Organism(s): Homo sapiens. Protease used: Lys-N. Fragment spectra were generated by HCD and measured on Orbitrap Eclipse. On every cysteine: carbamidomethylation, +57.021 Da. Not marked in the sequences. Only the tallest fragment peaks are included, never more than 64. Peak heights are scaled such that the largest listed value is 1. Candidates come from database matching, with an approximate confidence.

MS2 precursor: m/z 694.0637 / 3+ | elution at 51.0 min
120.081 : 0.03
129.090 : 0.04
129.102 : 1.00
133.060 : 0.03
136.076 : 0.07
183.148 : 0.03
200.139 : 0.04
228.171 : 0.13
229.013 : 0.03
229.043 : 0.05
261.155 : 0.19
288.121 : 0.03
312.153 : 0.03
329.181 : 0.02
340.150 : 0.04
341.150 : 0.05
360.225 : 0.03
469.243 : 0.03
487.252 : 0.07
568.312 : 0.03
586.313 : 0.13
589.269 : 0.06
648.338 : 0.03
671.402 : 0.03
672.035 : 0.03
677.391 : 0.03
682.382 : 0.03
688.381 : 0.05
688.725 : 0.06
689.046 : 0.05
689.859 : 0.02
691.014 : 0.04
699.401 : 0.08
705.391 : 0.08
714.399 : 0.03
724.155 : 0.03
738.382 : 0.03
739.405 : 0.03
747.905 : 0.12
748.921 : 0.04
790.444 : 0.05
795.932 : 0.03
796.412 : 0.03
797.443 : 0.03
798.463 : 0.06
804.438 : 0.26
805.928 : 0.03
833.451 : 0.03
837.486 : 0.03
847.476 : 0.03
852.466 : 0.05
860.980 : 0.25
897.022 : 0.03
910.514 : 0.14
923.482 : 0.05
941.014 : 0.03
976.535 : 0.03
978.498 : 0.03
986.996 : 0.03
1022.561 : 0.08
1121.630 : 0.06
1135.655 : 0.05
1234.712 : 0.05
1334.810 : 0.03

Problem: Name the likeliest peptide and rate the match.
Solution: KAESAVIVANPREEIIVKN - almost certain, 99%

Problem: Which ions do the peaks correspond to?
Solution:
* 133.060 = y1
* 261.155 = y2
* 360.225 = y3
* 941.014 = y17^2
* 976.535 = y18^2
* 200.139 = b2
* 329.181 = b3
* 487.252 = b5
* 586.313 = b6
* 699.401 = b7
* 798.463 = b8
* 747.905 = b14^2
* 804.438 = b15^2
* 860.980 = b16^2
* 910.514 = b17^2
* 312.153 = b3-NH3
* 469.243 = b5-H2O
* 568.312 = b6-H2O
* 682.382 = b7-NH3
* 852.466 = b9-NH3
* 795.932 = b15-NH3^2
* 671.402 = a7
* 688.381 = prec-NH3^3

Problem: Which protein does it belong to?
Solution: Reticulon-4 (RTN4, Q9NQC3), residues 309 to 327.